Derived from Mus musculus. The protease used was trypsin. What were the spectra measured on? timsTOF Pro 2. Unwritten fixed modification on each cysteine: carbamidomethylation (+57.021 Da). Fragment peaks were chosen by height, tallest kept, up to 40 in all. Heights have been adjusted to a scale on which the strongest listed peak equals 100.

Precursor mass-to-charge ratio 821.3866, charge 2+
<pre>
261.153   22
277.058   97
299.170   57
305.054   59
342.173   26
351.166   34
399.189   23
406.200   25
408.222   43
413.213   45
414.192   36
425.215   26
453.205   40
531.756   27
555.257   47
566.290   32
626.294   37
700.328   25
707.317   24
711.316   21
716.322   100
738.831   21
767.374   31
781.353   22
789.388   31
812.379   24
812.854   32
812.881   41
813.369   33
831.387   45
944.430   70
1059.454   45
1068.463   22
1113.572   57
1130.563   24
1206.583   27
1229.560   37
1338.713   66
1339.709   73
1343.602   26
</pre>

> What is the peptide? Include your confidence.
LGQNGLDNGFAM[Oxidation]FNK
Posterior probability: 99%
Lower-ranked matches: none in contention

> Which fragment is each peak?
261.15  y2
299.17  b3
408.22  y3
413.21  b4
453.21  b5-17
555.26  y4
566.29  b6-17
626.29  y5
789.39  p-64^2+
812.38  b8
812.88  p-17^2+
944.43  y8
1059.45  y9
1229.56  y11
1343.60  y12

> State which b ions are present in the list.
b3, b4 and b8.